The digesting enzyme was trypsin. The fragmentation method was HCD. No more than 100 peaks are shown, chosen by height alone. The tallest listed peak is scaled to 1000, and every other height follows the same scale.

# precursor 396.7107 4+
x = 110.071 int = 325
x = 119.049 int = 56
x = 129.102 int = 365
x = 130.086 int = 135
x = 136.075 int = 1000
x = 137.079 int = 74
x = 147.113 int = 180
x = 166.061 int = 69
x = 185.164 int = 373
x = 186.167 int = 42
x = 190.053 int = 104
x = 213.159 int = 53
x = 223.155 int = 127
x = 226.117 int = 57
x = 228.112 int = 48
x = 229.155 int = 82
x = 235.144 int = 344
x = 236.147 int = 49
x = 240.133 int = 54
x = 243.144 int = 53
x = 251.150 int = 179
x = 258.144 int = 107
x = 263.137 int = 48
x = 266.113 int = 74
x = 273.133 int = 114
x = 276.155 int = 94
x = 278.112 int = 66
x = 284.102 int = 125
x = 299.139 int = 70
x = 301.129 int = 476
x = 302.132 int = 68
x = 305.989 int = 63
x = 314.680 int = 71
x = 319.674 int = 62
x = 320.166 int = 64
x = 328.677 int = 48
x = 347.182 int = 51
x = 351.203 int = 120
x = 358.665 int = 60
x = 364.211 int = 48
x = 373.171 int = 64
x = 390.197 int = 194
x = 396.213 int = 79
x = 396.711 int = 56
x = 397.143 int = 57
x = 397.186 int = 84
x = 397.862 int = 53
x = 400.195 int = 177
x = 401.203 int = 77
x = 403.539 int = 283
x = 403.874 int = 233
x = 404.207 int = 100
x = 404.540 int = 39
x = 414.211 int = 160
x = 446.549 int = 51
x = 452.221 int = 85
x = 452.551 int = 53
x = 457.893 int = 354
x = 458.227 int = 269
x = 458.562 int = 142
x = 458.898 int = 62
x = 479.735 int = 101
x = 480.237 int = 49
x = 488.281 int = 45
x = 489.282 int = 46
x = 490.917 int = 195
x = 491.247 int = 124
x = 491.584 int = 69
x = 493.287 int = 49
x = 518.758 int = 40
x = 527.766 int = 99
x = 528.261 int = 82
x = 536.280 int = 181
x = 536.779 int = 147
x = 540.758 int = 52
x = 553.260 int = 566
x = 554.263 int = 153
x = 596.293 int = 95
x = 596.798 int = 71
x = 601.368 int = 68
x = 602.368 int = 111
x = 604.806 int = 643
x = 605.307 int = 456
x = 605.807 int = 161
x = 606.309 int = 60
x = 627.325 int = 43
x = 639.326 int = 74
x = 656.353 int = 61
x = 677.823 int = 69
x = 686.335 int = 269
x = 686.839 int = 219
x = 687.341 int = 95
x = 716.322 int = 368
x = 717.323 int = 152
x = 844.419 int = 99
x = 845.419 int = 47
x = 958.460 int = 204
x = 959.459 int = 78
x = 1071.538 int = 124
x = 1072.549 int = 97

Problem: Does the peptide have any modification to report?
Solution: Negative.

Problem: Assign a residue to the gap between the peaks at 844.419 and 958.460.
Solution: A residue mass of 114.043, that of asparagine (N), matches the observed gap of 114.041.

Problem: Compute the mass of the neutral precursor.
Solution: The expression (m/z − 1.00728) × 4 evaluates to 1582.814 Da.

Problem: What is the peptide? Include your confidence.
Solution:
  LVYHLNKYYNEK, 99%

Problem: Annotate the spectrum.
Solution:
imm Y 136.075
y9^2 604.806
y4 553.260
int YH 301.129
y9^2 M+1 605.307
a2 185.164
y5 716.322
y1-18 129.102
y10^3 457.893
int VY-28 235.144
imm H 110.071
y9^3 403.539
y10^2 686.335
y10^3 M+1 458.227
y9^3 M+1 403.874
y10^2 M+1 686.839
y7 958.460
y11^3 490.917
y3 390.197
y8^2 536.280
y1 147.113
int HL 251.150
int VYH 400.195
y9^2 M+2 605.807
int YHL 414.211
y4 M+1 554.263
y5 M+1 717.323
y8^2 M+1 536.779
y10^3 M+2 458.562
y1-17 130.086
int HL-28 223.155
y11^3 M+1 491.247
y8 1071.538
int YH-28 273.133
y2-18 258.144
y7^2 479.735
y9^3 M+2 404.207
y8-17^2 527.766
y6 844.419
y8 M+1 1072.549
y9-17^2 596.293
y10^2 M+2 687.341
y2 276.155
y7 M+1 959.459
imm Y M+1 137.079
y9-17^2 M+1 596.798
y11^3 M+2 491.584
y10-17^2 677.823
int YH M+1 302.132
int YN 278.112
y3-17 373.171
y10^3 M+3 458.898
y9^2 M+3 606.309
y5^2 358.665
precursor^4 396.711
b2 213.159
int NK 243.144
y7^2 M+1 480.237
int VY-28 M+1 236.147
int HLNK 493.287
int VY 263.137
y6 M+1 845.419
a2 M+1 186.167
y9^3 M+3 404.540

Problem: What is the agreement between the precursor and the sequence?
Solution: Against the calculated m/z of 396.7109, the error is -0.4 ppm.

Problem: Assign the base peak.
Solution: m/z 136.075: imm Y, the immonium ion of tyrosine.

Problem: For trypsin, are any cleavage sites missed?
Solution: Yes, 1; the enzyme did not cut after K7.

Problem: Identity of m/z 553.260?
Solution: The ion y4 gives the peak at m/z 553.260; it corresponds to the last 4 residues (YNEK), charge 1+.